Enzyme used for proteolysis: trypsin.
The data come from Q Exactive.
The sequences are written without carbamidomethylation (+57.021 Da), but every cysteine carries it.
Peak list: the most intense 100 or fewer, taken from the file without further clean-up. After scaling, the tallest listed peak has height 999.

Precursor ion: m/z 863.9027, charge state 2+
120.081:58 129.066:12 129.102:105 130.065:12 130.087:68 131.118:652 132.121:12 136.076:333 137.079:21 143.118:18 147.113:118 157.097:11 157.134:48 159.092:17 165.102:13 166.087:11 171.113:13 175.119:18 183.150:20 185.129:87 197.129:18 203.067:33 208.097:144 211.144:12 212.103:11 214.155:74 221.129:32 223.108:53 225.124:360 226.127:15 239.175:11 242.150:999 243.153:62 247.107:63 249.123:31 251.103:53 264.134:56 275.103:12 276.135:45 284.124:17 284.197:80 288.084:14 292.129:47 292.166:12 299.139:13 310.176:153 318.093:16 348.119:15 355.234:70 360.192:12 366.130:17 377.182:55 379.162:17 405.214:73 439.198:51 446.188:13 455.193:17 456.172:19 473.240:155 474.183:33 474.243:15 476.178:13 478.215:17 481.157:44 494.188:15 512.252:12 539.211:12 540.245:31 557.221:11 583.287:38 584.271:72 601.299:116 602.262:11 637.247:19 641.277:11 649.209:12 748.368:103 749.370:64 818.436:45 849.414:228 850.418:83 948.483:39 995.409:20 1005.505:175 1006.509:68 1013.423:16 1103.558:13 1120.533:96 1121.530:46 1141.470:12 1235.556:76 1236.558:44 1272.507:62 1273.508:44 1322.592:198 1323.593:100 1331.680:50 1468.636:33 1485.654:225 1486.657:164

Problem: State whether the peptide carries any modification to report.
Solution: Modified: yes (deamidation on N5).

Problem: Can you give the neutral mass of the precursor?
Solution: M = (m/z − 1.00728) × 2 = 1725.791 Da.

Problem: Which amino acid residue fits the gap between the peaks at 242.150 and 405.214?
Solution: The residue mass of tyrosine (Y) is 163.063, which matches the gap of 163.064.

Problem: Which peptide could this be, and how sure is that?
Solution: LQYSN[+0.9840]DGVTFQYYK
Match confidence: secure, 99%

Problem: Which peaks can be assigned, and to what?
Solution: 147.11 (y1), 310.18 (y2), 473.24 (y3), 601.30 (y4), 748.37 (y5), 849.41 (y6), 948.48 (y7), 1005.51 (y8), 1120.53 (y9), 1235.56 (y10), 1322.59 (y11), 1485.65 (y12), 242.15 (b2), 405.21 (b3), 129.10 (y1-H2O), 130.09 (y1-NH3), 292.17 (y2-H2O), 583.29 (y4-H2O), 584.27 (y4-NH3), 1468.64 (y12-NH3), 225.12 (b2-NH3), 214.16 (a2), 157.10 (int. GV), 203.07 (int. SN[+0.9840]), 221.13 (int. TF-CO), 223.11 (int. YS-CO), 249.12 (int. TF), 251.10 (int. YS), 264.13 (int. QY-CO), 276.14 (int. FQ), 288.08 (int. N[+0.9840]DG), 292.13 (int. QY), 318.09 (int. SN[+0.9840]D), 348.12 (int. YSN[+0.9840]-H2O), 366.13 (int. YSN[+0.9840]), 377.18 (int. TFQ), 379.16 (int. QYS), 439.20 (int. FQY), 455.19 (int. QYY), 481.16 (int. YSN[+0.9840]D), 494.19 (int. QYSN[+0.9840]), 540.25 (int. TFQY), 602.26 (int. FQYY), 120.08 (imm F), 136.08 (imm Y), 137.08 (imm Y isotope), 226.13 (b2-NH3 isotope), 243.15 (b2 isotope), 474.24 (y3 isotope), 749.37 (y5 isotope), 850.42 (y6 isotope), 1006.51 (y8 isotope), 1121.53 (y9 isotope), 1236.56 (y10 isotope), 1323.59 (y11 isotope), 1486.66 (y12 isotope)

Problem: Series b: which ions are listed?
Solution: b2 and b3.

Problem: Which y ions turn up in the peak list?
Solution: y1, y2, y3, y4, y5, y6, y7, y8, y9, y10, y11 and y12.

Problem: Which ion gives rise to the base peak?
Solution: m/z 242.150 is due to b2, that is, the first 2 residues (LQ), charge 1+.